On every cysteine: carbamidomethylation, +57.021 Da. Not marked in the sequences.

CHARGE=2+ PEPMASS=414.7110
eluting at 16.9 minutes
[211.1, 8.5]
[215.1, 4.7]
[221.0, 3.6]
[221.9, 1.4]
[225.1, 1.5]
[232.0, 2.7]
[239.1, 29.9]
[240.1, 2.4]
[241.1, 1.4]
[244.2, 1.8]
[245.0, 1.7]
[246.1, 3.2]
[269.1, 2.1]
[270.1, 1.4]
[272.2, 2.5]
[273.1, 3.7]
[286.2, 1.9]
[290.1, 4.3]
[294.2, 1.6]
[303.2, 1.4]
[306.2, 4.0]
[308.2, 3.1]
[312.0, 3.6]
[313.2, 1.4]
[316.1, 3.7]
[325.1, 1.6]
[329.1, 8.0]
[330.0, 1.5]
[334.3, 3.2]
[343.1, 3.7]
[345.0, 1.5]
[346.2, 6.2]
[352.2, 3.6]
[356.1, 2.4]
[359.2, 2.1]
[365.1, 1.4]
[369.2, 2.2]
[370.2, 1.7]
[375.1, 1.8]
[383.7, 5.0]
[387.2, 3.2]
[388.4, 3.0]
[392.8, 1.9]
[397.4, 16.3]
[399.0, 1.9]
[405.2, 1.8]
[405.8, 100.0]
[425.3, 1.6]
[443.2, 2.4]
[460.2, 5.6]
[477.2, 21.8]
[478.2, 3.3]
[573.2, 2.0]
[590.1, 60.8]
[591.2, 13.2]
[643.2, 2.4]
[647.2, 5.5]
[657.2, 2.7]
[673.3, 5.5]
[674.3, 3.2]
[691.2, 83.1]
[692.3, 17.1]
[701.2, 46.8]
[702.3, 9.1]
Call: HTIMNGR 99%
Mods: none
Calculated mass: 827.4072 Da
Intensity explained: 68%
Bond coverage: 5 of 6
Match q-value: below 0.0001
Organism: Bacillus subtilis
Measured neutral mass: 827.407 Da
Identified fragments:
p-H2O 2+: 405.8
y6: 691.2
y5: 590.1
b2: 239.1
y4: 477.2
y6 M+1: 692.3
y5 M+1: 591.2
a2: 211.1
y3-NH3: 329.1
y3: 346.2
y4-NH3: 460.2
y6-H2O: 673.3
y2-NH3: 215.1
b2-H2O: 221.0
b3: 352.2
y4 M+1: 478.2
y2: 232.0

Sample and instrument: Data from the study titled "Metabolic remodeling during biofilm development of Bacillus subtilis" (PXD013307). The sample analysed here came from Bacillus subtilis subsp. subtilis NCIB 3610 = ATCC 6051 = DSM 10. The sample: strain: NCIB 3610; material: pellicle biofilm cells; time: 28 h. Peptides were generated by digestion with trypsin. Ions fragmented via HCD. MS2 resolution: low (0.5 m/z tolerance).